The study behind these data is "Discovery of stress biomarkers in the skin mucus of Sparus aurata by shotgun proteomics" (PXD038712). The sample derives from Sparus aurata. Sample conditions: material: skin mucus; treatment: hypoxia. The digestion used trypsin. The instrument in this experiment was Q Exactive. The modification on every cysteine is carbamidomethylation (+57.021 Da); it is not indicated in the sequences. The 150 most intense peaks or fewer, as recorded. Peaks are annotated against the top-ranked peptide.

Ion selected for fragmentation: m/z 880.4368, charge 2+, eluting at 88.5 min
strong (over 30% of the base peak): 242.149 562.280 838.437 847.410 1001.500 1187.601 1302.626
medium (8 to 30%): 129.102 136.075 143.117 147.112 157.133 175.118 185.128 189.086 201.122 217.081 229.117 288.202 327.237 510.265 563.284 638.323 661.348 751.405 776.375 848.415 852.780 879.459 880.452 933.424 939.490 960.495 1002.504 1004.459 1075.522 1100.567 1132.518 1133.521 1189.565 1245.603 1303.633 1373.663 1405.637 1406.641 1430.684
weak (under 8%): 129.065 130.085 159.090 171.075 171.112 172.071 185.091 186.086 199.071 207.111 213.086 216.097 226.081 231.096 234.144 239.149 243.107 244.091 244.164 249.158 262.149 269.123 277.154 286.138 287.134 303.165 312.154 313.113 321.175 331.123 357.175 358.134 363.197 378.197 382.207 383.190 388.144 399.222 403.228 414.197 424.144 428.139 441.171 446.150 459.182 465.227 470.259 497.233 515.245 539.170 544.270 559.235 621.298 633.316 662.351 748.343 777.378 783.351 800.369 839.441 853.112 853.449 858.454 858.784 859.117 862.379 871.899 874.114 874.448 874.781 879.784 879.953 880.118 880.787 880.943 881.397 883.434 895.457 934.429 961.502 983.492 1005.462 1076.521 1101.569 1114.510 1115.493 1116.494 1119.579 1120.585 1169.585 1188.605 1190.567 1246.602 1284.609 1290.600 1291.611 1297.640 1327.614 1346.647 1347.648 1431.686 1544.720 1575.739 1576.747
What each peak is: 129.102 (y(1)-H2O+), 130.085 (y(1)-NH3+), 147.112 (y(1)+), 157.133 (a(2)+), 185.128 (b(2)+), 234.144 (y(2)+), 242.149 (b(3)+), 286.138 (internal-GID), 303.165 (y(3)-H2O+), 312.154 (internal-DVP), 313.113 (internal-DTN-H2O), 321.175 (y(3)+), 331.123 (internal-DTN), 378.197 (y(4)+), 383.190 (internal-ADVP), 399.222 (internal-LGID), 414.197 (internal-NDIA), 446.150 (internal-DTND), 465.227 (y(5)+), 470.259 (b(5)+), 544.270 (y(6)-H2O+), 562.280 (y(6)+), 563.284 (y(6)+ iso1), 661.348 (y(7)+), 662.351 (y(7)+ iso1), 776.375 (y(8)+), 777.378 (y(8)+ iso1), 783.351 (b(8)-NH3+), 800.369 (b(8)+), 847.410 (y(9)+), 848.415 (y(9)+ iso1), 960.495 (y(10)+), 961.502 (y(10)+ iso1), 1075.522 (y(11)+), 1076.521 (y(11)+ iso1), 1189.565 (y(12)+), 1190.567 (y(12)+ iso1), 1290.600 (y(13)+), 1291.611 (y(13)+ iso1), 1405.637 (y(14)+), 1406.641 (y(14)+ iso1), 1575.739 (y(16)+), 1576.747 (y(16)+ iso1)
Plausible peptides:
- ALGIDTNDIADVPSGSSK [confident, 99%]
Theoretical neutral mass: 1758.8636 Da; Mass error: -2.6 ppm; Backbone bonds with an ion: 16 of 17; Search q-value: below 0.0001; Protein: 1-phosphatidylinositol 4,5-bisphosphate phosphodiesterase (PLCB4, A0A671TWL8); Protein positions: 908-925; Observed mass: 1758.859 Da; Residues whose order the peaks leave open: A1-L2